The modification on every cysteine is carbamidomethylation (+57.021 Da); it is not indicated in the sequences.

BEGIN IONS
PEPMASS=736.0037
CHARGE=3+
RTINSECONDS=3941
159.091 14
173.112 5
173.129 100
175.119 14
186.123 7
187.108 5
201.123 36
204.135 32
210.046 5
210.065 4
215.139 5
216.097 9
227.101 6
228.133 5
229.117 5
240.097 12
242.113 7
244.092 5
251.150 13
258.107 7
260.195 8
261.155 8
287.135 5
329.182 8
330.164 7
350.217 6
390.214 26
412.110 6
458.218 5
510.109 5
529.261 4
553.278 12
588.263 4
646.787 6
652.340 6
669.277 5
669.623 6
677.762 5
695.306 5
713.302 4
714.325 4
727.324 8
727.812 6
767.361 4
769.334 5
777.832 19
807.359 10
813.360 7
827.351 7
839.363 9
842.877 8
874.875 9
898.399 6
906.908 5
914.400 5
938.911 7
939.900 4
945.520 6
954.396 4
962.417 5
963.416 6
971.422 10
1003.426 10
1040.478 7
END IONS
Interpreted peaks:
mz,ion
204.135,y2 +GK
390.214,y3 +W
553.278,y4 +Y
652.340,y5 +V
767.361,y6 +D
914.400,y7 +M(ox)
839.363,y13(2+)
874.875,y14(2+) +A
938.911,y15(2+) +Q
1003.426,y16(2+) +E
201.123,b2 +SL
330.164,b3 +E
458.218,b4 +Q
529.261,b5 +A
1040.478,b9
646.787,b11(2+) +HD
777.832,b13(2+) +M(ox)D
827.351,b14(2+) +V
186.123,y2-18
187.108,y2-17
807.359,y13-64(2+)
842.877,y14-64(2+)
906.908,y15-64(2+)
173.129,a2
240.097,internal EQ-18
258.107,internal EQ
159.091,W immonium
Suggested sequence: SLEQAPREEHDM(ox)DVYWGK
How sure: almost certain, 99%
Alternatives: none
Mods: oxidation on M12
Elemental formula: C95H140N26O33S
Precursor error: +4.3 ppm
Share of listed intensity explained: 62%
Bonds covered: 11 of 17
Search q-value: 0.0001
Protein: Bromodomain-containing protein bet-1 (bet-1, Q95Y80)

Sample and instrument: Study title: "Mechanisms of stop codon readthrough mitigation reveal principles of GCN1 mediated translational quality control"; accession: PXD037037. Species in the dataset: Caenorhabditis elegans and Homo sapiens. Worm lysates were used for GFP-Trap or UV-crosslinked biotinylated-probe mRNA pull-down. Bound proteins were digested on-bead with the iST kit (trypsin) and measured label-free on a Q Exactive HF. Proteolysis: trypsin. Instrument and fragmentation method: Q Exactive HF, HCD.